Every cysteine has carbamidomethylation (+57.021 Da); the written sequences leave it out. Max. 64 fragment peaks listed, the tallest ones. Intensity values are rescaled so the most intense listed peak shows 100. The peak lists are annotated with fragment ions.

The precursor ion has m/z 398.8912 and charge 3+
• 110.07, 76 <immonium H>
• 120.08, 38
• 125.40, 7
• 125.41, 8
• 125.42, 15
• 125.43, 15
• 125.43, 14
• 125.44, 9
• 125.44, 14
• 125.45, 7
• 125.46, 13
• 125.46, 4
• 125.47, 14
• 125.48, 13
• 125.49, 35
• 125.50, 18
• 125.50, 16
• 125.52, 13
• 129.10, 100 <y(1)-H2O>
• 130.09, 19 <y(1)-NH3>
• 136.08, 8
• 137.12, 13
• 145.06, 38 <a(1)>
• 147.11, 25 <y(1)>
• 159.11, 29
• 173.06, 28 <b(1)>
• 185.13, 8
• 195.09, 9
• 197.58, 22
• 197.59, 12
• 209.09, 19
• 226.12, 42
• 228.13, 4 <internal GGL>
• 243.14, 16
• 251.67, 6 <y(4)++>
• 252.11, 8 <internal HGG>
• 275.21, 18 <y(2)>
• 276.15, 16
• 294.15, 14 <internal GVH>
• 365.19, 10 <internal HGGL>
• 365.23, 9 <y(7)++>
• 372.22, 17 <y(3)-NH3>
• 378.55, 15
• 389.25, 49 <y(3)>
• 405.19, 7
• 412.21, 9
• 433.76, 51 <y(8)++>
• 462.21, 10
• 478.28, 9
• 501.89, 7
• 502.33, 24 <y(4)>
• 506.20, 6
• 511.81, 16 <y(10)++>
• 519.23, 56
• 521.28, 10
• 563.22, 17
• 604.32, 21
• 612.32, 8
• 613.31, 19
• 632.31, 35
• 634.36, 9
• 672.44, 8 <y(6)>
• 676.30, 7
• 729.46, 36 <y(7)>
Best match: (+43.01)-EGVHGGLINKK, probability 0.99
Modifications: carbamylation on the N-terminus
Monoisotopic mass: 1193.6517 Da
Mass error: +0.1 ppm
Share of listed intensity explained: 45%
From protein: Profilin-1 (PFN1, P07737)
Protein positions: 117-127
Neutral mass: 1193.652 Da
Order not shown by the fragments: G2-V3, G6-L7

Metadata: Taxonomy: Homo sapiens. Recorded for this sample: material: Burkitt lymphoma cells; extract: whole proteome; method: Q Exactive LC-MS/MS. Proteolytic enzyme: trypsin. Peptide fragmentation: HCD.